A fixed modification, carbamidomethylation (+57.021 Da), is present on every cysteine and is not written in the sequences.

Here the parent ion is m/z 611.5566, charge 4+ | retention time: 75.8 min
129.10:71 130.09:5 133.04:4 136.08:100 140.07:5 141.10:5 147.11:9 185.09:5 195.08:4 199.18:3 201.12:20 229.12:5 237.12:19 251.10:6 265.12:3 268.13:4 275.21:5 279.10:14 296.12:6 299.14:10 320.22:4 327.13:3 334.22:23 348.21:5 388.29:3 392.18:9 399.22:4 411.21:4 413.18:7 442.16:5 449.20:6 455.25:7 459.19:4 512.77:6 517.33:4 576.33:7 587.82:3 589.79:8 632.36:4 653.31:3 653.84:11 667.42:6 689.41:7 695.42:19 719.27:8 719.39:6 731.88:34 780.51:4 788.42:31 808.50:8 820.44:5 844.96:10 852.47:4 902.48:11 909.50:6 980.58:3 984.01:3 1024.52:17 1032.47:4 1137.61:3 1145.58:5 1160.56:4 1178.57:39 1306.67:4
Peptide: [Glu->pyro-Glu]-ETTYYDILGVKPTCTSDELKK [medium, 70%]; alternatively anything else [very low, 30%]
Peak assignments:
* 147.11 = y(1) +K
* 275.21 = y(2) +K
* 388.29 = y(3) +L
* 517.33 = y(4) +E
* 632.36 = y(5) +D
* 719.39 = y(6) +S
* 820.44 = y(7) +T
* 1178.57 = y(10) +PTC
* 589.79 = y(10) 2+
* 1306.67 = y(11) +K
* 653.84 = y(11) 2+
* 731.88 = y(13) 2+ +GV
* 788.42 = y(14) 2+ +L
* 844.96 = y(15) 2+ +I
* 902.48 = y(16) 2+ +D
* 984.01 = y(17) 2+ +Y
* 129.10 = y(1)-H2O
* 130.09 = y(1)-NH3
* 1160.56 = y(10)-H2O
* 195.08 = b(2)-H2O
* 296.12 = b(3)-H2O
* 459.19 = b(4)-H2O
* 185.09 = a(2)
* 201.12 = internal DI-CO
* 229.12 = internal DI
* 237.12 = internal TY-CO
* 251.10 = internal YD-CO
* 265.12 = internal TY
* 279.10 = internal YD
* 299.14 = internal YY-CO
* 327.13 = internal YY
* 392.18 = internal YDI
* 399.22 = internal DILG
* 442.16 = internal YYD
* 133.04 = immonium C(cam)
* 136.08 = immonium Y

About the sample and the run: This sample is of Trichoplusia ni origin. Recorded for this sample: strain: High Five cells; material: purified recombinant human UBR4/KCMF1/CALM1 complex with copurified insect proteins; extract: HisTrap affinity and size-exclusion purification. Digestion of the proteins employed trypsin. Fragmentation was carried out by HCD, with Orbitrap Exploris 480 as the instrument.